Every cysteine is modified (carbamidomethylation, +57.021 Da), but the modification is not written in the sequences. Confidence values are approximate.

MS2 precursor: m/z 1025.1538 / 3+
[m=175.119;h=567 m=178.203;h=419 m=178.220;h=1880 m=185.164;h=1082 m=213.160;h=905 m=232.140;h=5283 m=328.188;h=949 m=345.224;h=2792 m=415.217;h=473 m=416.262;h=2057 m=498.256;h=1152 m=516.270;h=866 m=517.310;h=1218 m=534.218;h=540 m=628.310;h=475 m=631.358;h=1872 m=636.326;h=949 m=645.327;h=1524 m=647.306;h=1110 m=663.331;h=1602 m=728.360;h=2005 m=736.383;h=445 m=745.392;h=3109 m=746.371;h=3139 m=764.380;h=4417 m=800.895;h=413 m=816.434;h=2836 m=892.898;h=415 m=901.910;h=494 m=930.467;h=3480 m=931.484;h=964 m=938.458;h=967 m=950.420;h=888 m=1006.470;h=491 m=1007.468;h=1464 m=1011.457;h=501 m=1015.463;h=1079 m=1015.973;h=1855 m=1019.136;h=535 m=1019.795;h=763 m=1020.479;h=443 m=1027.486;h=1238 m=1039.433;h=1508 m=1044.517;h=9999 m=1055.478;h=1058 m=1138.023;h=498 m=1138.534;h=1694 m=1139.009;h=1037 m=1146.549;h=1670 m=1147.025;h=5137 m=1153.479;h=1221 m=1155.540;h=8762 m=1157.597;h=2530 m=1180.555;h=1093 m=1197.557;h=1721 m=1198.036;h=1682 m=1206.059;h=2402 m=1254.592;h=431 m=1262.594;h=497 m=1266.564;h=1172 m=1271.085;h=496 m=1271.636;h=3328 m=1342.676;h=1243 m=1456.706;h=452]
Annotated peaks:
175.119 y1+ +R
232.140 y2+ +G
345.224 y3+ +L
416.262 y4+ +A
517.310 y5+ +T
631.358 y6+ +N
745.392 y7+ +N
816.434 y8+ +A
930.467 y9+ +N
1044.517 y10+ +N
1157.597 y11+ +I
1271.636 y12+ +N
636.326 y12++
1342.676 y13+ +A
1456.706 y14+ +N
800.895 y16++ +GS
938.458 y19++ +SST
1155.540 y23++
1206.059 y24++ +T
213.160 b2+ +LV
328.188 b3+ +D
415.217 b4+ +S
516.270 b5+ +T
663.331 b6+ +F
764.380 b7+ +T
728.360 y7-NH3+
1027.486 y10-NH3+
1011.457 y20-NH3++
1146.549 y23-H2O++
1147.025 y23-NH3++
1197.557 y24-NH3++
1271.085 y25-NH3++
498.256 b5-H2O+
645.327 b6-H2O+
746.371 b7-H2O+
1180.555 b11-H2O+
185.164 a2+
736.383 a7+
1019.136 parent-H2O+++
931.484 y9+ M+1
Candidates:
  LVDSTFTPSSYSSTGSNANINNANNTALGR (confident, 99%)
Modifications: none; Chemical formula: C127H201N39O50; Residues whose order the peaks leave open: L1-V2, P8-Y11, S12-T14, G15-S16

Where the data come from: The spectra come from Orbitrap Fusion ETD, and fragmentation was by HCD. The sample consists of synthetic peptides.